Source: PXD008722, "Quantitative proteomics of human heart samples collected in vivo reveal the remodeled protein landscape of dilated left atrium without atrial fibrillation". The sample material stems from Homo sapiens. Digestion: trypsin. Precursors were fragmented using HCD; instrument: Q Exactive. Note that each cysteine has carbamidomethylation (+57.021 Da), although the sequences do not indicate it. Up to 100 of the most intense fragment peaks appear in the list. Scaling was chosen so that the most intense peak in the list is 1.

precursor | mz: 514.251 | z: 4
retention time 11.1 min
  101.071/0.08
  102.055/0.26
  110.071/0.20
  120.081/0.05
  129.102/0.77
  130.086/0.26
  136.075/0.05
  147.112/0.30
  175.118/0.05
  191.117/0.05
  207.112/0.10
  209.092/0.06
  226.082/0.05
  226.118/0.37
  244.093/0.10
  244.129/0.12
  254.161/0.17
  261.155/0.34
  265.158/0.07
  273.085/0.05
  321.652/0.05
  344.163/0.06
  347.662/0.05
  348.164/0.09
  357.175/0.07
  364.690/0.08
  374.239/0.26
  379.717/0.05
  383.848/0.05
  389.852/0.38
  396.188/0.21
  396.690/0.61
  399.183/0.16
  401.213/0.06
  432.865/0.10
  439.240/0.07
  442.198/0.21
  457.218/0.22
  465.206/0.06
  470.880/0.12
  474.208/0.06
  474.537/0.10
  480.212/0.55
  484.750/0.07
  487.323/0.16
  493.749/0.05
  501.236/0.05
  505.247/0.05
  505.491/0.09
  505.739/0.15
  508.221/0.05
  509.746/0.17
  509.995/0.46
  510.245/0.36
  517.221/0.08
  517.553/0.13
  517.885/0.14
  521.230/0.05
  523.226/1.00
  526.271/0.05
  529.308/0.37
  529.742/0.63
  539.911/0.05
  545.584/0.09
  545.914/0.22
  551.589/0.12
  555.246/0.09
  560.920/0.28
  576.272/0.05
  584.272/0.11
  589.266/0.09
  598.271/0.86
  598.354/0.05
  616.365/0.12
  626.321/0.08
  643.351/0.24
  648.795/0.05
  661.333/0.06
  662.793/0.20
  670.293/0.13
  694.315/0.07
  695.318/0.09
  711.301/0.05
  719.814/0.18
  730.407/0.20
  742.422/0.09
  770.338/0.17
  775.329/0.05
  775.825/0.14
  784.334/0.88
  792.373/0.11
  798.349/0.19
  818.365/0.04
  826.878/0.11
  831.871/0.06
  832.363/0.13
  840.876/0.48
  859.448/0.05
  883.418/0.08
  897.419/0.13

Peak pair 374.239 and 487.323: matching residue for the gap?
A difference of 113.084 is observed; it matches leucine or isoleucine (L/I), residue mass 113.084.

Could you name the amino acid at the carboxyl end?
Lysine, K.

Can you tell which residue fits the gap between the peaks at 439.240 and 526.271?
Observed difference: 87.031. Matching residue: serine (S). Residue mass: 87.032.

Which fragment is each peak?
m/z 101.071: imm(Q)
m/z 102.055: imm(E)
m/z 110.071: imm(H)
m/z 129.102: y1-H2O
m/z 130.086: y1-NH3
m/z 147.112: y1
m/z 226.082: internal EN-H2O
m/z 226.118: internal PQ
m/z 244.093: internal EN
m/z 244.129: y2-NH3
m/z 254.161: b2
m/z 261.155: y2
m/z 357.175: internal NEL
m/z 374.239: y3
m/z 399.183: b10 3+
m/z 439.240: b4
m/z 442.198: b11 3+
m/z 480.212: b12 3+
m/z 487.323: y4
m/z 509.746: p-H2O 4+
m/z 509.995: p-NH3 4+
m/z 510.245: y12 3+
m/z 521.230: b9-NH3 2+
m/z 523.226: b13 3+
m/z 526.271: b5
m/z 529.742: b9 2+
m/z 560.920: b14 3+
m/z 589.266: b10-H2O 2+
m/z 598.271: b10 2+
m/z 598.354: y5-H2O
m/z 616.365: y5
m/z 662.793: b11 2+
m/z 711.301: b12-NH3 2+
m/z 719.814: b12 2+
m/z 730.407: y6
m/z 775.329: b13-H2O 2+
m/z 775.825: b13-NH3 2+
m/z 784.334: b13 2+
m/z 831.871: b14-H2O 2+
m/z 832.363: b14-NH3 2+
m/z 840.876: b14 2+
m/z 859.448: y7
m/z 897.419: b15 2+

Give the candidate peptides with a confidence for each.
RPQGSTCRDHENELLNK
Chance of being right: 0.99

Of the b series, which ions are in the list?
b2, b4, b5, b9, b10, b11, b12, b13, b14 and b15.

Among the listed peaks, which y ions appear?
y1, y2, y3, y4, y5, y6, y7 and y12.

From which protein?
Complement C2 (C2, P06681), residues 594 to 610.